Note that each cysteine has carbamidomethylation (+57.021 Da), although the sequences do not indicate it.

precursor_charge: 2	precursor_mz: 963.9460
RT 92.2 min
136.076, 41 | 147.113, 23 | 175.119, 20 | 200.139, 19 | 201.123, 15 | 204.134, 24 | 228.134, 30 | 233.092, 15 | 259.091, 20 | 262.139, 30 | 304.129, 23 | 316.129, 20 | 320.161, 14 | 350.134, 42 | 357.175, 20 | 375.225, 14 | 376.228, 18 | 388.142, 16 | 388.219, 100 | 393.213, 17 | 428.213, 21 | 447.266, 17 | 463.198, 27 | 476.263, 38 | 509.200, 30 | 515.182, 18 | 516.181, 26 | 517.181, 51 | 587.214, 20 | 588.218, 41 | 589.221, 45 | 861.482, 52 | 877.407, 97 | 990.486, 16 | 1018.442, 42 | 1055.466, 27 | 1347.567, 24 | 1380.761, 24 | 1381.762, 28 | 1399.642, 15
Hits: {"TFAFISNQPGEGEAN[Deamidated]STR": "35%"}
Precursor neutral mass: 1925.877 Da
Peak assignments: 175.12 is y1, 320.16 is b3, 1018.44 is y10, 1347.57 is y13

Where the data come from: Sample: Mus musculus. Recorded for this sample: genotype: wild type. The protease used was trypsin. Spectra from Q Exactive Plus, fragmentation method HCD.